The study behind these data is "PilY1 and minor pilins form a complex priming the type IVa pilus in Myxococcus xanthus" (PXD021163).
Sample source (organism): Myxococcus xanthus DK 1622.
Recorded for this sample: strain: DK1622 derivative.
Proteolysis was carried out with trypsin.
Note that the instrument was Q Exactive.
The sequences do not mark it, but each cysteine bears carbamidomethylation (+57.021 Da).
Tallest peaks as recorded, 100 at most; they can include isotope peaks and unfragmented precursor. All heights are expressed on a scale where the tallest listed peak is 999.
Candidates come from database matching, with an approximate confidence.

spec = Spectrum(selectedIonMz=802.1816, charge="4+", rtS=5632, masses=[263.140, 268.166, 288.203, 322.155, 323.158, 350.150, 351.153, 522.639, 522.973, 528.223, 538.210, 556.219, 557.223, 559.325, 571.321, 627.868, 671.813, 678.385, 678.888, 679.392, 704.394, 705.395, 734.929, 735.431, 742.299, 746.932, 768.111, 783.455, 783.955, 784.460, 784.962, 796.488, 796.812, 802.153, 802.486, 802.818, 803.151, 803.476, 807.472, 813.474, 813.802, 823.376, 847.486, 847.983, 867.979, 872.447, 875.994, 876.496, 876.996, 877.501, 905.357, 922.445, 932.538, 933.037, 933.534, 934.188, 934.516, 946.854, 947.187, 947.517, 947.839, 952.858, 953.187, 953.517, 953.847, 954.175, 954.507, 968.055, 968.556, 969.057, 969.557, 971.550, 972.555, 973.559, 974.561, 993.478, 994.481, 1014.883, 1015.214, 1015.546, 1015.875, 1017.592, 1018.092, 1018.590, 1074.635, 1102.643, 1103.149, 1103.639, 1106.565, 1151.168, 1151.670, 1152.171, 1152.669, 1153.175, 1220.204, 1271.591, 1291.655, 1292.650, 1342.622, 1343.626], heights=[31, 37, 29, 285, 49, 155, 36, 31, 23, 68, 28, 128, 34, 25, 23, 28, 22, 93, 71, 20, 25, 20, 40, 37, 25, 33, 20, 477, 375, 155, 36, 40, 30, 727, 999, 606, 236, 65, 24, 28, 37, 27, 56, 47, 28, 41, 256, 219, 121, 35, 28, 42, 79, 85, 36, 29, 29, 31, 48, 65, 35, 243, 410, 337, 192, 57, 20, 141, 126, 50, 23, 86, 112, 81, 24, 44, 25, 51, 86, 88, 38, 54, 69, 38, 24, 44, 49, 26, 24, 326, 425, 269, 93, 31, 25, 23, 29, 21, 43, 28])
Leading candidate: YWGTMEHPGLVALGQPLTLIRPGEETLAR
Chance of being right: 0.90
Molecular formula: C145H229N39O41S
From protein: Aminopeptidase (MXAN_1197, Q1DD17)
Protein positions: 296-324
Protein's organism: Myxococcus xanthus
Stretches of unproven order: G3-E6, G9-L10, I20-R21, P22-R29
Fragment assignments: 268.166 is internal PGL, 322.155 is a2, 323.158 is a2 13C, 350.150 is b2, 351.153 is b2 13C, 522.639 is y14+++, 522.973 is y14+++ 13C, 571.321 is y10++, 627.868 is y11++, 671.813 is b12++, 678.385 is y12++, 678.888 is y12++ 13C, 679.392 is y12++ 13C2, 734.929 is y13++, 735.431 is y13++ 13C, 783.455 is y14++, 783.955 is y14++ 13C, 784.460 is y14++ 13C2, 784.962 is y14++ 13C3, 813.474 is y23+++, 813.802 is y23+++ 13C, 847.486 is y15++, 847.983 is y15++ 13C, 872.447 is y8, 875.994 is y16++, 876.496 is y16++ 13C, 876.996 is y16++ 13C2, 877.501 is y16++ 13C3, 905.357 is b7, 932.538 is y17++, 933.037 is y17++ 13C, 933.534 is y17++ 13C2, 952.858 is y27+++, 953.187 is y27+++ 13C, 953.517 is y27+++ 13C2, 953.847 is y27+++ 13C3, 968.055 is y18++, 968.556 is y18++ 13C, 969.057 is y18++ 13C2, 969.557 is y18++ 13C3, 1014.883 is y28+++, 1015.214 is y28+++ 13C, 1015.546 is y28+++ 13C2, 1015.875 is y28+++ 13C3, 1017.592 is y19++, 1018.092 is y19++ 13C, 1018.590 is y19++ 13C2, 1102.643 is y21++, 1103.149 is y21++ 13C, 1151.168 is y22++, 1151.670 is y22++ 13C, 1152.171 is y22++ 13C2, 1152.669 is y22++ 13C3, 1271.591 is b11, 1342.622 is b12, 1343.626 is b12 13C